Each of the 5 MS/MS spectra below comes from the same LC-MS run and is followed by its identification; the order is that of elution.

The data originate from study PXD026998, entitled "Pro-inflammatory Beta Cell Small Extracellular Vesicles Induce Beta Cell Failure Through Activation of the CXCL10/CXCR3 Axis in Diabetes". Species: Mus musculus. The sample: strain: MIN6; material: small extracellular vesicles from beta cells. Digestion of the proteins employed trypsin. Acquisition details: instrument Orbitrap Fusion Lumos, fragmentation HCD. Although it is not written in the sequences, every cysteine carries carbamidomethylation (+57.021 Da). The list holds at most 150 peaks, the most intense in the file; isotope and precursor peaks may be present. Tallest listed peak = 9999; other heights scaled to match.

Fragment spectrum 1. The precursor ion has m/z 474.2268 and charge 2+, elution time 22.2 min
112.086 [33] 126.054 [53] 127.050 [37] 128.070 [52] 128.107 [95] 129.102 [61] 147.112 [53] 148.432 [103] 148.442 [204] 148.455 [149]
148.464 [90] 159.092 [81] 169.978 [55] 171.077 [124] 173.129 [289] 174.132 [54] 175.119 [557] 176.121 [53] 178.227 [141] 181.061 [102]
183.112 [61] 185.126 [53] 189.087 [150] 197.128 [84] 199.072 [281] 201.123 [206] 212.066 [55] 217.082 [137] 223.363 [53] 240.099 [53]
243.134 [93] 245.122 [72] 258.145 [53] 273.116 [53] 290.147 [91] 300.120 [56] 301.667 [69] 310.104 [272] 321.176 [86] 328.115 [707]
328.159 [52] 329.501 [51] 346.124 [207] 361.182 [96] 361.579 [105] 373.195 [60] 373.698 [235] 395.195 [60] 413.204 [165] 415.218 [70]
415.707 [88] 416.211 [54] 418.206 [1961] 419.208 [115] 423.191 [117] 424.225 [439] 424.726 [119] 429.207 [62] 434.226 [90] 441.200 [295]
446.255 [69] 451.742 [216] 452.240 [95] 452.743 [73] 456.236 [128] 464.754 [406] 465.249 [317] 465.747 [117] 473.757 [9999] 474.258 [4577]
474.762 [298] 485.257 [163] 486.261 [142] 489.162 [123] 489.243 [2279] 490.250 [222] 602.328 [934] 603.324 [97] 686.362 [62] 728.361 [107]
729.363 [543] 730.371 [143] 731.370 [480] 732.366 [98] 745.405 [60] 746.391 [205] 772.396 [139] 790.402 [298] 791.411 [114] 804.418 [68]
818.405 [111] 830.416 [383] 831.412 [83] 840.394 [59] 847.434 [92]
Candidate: ESELAGADR [0.99]
Modifications: none; Calculated mass: 946.4356 Da; Bond coverage: 8 of 8; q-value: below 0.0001; Measured neutral mass: 946.439 Da; Residues whose order the peaks leave open: none
Explained peaks:
- imm(R-NH3), 112.086
- y1, 175.119
- y1 iso1, 176.121
- a2, 189.087
- b2-H2O, 199.072
- b2, 217.082
- EL internal, 243.134
- y5(2+), 245.122
- y2-NH3, 273.116
- y2, 290.147
- y6(2+), 301.667
- b3-H2O, 328.115
- b3, 346.124
- y3, 361.182
- y4, 418.206
- y4 iso1, 419.208
- b4-H2O, 441.200
- y5, 489.243
- y5 iso1, 490.250
- y6, 602.328
- y7, 731.370
- y8, 818.405

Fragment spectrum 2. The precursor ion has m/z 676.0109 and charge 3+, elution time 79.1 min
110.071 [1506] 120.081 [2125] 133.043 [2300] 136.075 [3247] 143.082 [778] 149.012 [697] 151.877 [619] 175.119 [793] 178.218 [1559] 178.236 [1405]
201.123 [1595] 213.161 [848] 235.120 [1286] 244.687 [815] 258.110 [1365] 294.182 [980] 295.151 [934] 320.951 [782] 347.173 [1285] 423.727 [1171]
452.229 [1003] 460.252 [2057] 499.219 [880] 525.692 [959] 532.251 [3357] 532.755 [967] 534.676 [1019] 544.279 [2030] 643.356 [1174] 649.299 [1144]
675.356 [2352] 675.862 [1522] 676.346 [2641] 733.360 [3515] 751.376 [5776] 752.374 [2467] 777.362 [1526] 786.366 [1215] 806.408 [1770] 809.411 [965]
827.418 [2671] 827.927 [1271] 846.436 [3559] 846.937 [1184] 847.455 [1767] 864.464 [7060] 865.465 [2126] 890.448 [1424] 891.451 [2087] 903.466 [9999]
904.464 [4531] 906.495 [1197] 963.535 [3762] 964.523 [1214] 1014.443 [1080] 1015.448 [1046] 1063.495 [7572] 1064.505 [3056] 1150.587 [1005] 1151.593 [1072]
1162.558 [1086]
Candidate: LHIAGDGSLVCPYVSYFK [0.90]
Modifications: only the fixed ones; Calculated mass: 2025.0030 Da; Bond coverage: 8 of 17; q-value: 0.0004; Measured neutral mass: 2025.011 Da; Residues whose order the peaks leave open: L1-S8, S15-Y16, F17-K18
Explained peaks:
- imm(H), 110.071
- imm(F), 120.081
- imm(C(cam)), 133.043
- imm(Y), 136.075
- SL internal, 201.123
- LV internal, 213.161
- y2, 294.182
- b9-H2O(2+), 423.727
- y7(2+), 452.229
- y8(2+), 532.251
- y8(2+) iso1, 532.755
- y4, 544.279
- y5, 643.356
- b8-H2O, 733.360
- b8, 751.376
- b8 iso1, 752.374
- y6, 806.408
- b9-H2O, 846.436
- b9, 864.464
- b9 iso1, 865.465
- y7, 903.466
- y7 iso1, 904.464
- b10, 963.535
- y8, 1063.495
- y8 iso1, 1064.505
- y9, 1162.558

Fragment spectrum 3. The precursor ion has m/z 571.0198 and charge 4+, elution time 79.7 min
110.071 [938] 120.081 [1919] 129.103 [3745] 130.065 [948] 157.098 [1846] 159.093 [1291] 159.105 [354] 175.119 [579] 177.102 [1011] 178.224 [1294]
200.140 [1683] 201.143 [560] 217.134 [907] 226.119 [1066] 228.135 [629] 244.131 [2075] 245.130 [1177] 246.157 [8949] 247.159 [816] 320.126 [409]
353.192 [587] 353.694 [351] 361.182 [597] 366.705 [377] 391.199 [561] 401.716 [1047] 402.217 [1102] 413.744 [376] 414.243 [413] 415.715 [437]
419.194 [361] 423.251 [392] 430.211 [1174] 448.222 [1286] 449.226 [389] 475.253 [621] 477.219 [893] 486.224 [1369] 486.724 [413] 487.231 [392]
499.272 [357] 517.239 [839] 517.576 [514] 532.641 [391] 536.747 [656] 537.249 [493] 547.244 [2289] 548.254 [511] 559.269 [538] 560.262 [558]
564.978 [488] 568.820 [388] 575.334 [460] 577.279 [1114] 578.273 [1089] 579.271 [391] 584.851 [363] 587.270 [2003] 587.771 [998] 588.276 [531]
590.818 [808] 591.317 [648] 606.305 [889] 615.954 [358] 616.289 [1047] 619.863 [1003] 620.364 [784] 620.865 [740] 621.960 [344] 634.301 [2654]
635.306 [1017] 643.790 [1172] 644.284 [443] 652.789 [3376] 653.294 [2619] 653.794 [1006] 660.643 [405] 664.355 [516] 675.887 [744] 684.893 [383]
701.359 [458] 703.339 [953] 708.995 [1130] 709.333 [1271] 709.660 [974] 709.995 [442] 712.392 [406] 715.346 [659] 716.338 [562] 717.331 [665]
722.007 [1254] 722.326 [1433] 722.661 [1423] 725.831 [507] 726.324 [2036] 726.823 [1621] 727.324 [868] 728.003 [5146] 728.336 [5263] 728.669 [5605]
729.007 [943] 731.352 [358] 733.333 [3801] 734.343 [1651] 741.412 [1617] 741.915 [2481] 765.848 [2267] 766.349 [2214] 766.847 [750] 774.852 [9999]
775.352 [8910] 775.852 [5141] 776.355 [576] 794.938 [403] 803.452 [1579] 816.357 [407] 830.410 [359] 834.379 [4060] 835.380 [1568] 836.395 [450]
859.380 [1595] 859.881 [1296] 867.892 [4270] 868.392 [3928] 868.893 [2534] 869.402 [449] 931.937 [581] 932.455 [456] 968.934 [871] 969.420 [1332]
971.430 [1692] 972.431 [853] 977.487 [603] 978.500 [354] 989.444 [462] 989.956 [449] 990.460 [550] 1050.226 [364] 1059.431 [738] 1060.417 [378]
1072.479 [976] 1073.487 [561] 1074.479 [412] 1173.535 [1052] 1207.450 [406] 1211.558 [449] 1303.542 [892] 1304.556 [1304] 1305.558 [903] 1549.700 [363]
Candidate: VGFDKWPFMTTHTWGEDAR [0.99]
Modifications: none; Calculated mass: 2280.0422 Da; Bond coverage: 16 of 18; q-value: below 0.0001; Measured neutral mass: 2280.050 Da; Residues whose order the peaks leave open: K5-W6, G15-E16
Explained peaks:
- imm(H), 110.071
- imm(F), 120.081
- a2, 129.103
- b2, 157.098
- imm(W), 159.093
- y1, 175.119
- PF-CO internal, 217.134
- DK internal, 244.131
- PF internal, 245.130
- y2, 246.157
- y2 iso1, 247.159
- GFD internal, 320.126
- y3, 361.182
- a4, 391.199
- b7(2+), 415.715
- b4, 419.194
- DKW internal, 430.211
- GFDK internal, 448.222
- GFDK internal iso1, 449.226
- y8-H2O(2+), 477.219
- y8(2+), 486.224
- y8(2+) iso1, 486.724
- y8(2+) iso2, 487.231
- y9(2+), 536.747
- y9(2+) iso1, 537.249
- y5, 547.244
- FDKW internal, 577.279
- y10-H2O(2+), 578.273
- y10(2+), 587.270
- y10(2+) iso1, 587.771
- y10(2+) iso2, 588.276
- y11-H2O(2+), 643.790
- y11-NH3(2+), 644.284
- y11(2+), 652.789
- y11(2+) iso1, 653.294
- y11(2+) iso2, 653.794
- y17(3+), 708.995
- y17(3+) iso1, 709.333
- b6-H2O, 715.346
- b6-NH3, 716.338
- y12-H2O(2+), 717.331
- y12(2+), 726.324
- y12(2+) iso1, 726.823
- y12(2+) iso2, 727.324
- y18(3+), 728.003
- y18(3+) iso1, 728.336
- y18(3+) iso2, 728.669
- y18(3+) iso3, 729.007
- y6, 733.333
- y6 iso1, 734.343
- y13-H2O(2+), 765.848
- y13-H2O(2+) iso1, 766.349
- y13-H2O(2+) iso2, 766.847
- y13(2+), 774.852
- y13(2+) iso1, 775.352
- y13(2+) iso2, 775.852
- y13(2+) iso3, 776.355
- y7-H2O, 816.357
- b7, 830.410
- y7, 834.379
- y7 iso1, 835.380
- b14-NH3(2+), 859.380
- b14-NH3(2+) iso1, 859.881
- b14(2+), 867.892
- b14(2+) iso1, 868.392
- b14(2+) iso2, 868.893
- b14(2+) iso3, 869.402
- y15(2+), 931.937
- y8, 971.430
- y8 iso1, 972.431
- b8, 977.487
- y16(2+), 989.444
- y9, 1072.479
- y9 iso1, 1073.487
- y10, 1173.535
- y11, 1304.556
- y11 iso1, 1305.558

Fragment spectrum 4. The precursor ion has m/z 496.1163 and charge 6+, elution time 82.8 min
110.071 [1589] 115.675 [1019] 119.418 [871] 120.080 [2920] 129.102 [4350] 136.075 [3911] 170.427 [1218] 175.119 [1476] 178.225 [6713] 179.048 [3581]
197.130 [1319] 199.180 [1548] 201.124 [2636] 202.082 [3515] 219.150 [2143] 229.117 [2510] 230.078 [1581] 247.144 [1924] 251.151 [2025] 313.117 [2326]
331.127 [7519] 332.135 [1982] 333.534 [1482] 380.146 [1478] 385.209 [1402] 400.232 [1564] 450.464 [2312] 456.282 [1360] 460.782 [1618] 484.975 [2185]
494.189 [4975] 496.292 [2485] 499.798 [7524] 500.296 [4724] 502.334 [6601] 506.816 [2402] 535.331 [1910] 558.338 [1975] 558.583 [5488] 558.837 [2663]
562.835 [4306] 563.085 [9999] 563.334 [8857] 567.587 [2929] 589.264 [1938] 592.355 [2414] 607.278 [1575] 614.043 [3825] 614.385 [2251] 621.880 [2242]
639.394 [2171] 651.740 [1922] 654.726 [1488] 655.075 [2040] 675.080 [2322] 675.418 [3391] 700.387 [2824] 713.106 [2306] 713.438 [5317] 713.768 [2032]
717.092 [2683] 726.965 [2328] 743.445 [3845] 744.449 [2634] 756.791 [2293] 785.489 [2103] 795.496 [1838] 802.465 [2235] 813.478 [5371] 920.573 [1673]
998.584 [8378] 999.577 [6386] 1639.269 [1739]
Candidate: NSEYLVENALHLHLIVKPVYHTLIR [0.90]
Modifications: none; Calculated mass: 2970.6443 Da; Bond coverage: 11 of 24; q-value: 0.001; Measured neutral mass: 2970.654 Da; Residues whose order the peaks leave open: N1-S2, V6-E7, A9-K17, P18-V19, T22-I24
Explained peaks:
- imm(H), 110.071
- imm(Y), 136.075
- y1, 175.119
- b2, 202.082
- b3-H2O, 313.117
- b3, 331.127
- y8(3+), 333.534
- SEY internal, 380.146
- b4, 494.189
- y8(2+), 499.798
- y8(2+) iso1, 500.296
- y4, 502.334
- b5-H2O, 589.264
- b5, 607.278
- y5, 639.394
- y17(3+), 675.080
- y17(3+) iso1, 675.418
- y18(3+), 713.106
- y18(3+) iso1, 713.438
- y18(3+) iso2, 713.768
- y6, 802.465
- y8, 998.584

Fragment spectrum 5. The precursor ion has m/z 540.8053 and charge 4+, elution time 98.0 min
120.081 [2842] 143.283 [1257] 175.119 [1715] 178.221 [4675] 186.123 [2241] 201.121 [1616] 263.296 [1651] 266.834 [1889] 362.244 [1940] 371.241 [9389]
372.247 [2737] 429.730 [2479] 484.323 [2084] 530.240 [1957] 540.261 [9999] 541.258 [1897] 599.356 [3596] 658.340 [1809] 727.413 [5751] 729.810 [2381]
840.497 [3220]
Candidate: VTNETLTLTFTVLQDIPVR [0.90]
Modifications: none; Calculated mass: 2159.1838 Da; Bond coverage: 8 of 18; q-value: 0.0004; Measured neutral mass: 2159.192 Da; Residues whose order the peaks leave open: V1-T2, N3-L6, T7-V12, P17-V18
Explained peaks:
- imm(F), 120.081
- y1, 175.119
- y3(2+), 186.123
- b2, 201.121
- y3, 371.241
- y3 iso1, 372.247
- y4, 484.323
- y5, 599.356
- b6, 658.340
- y6, 727.413
- y7, 840.497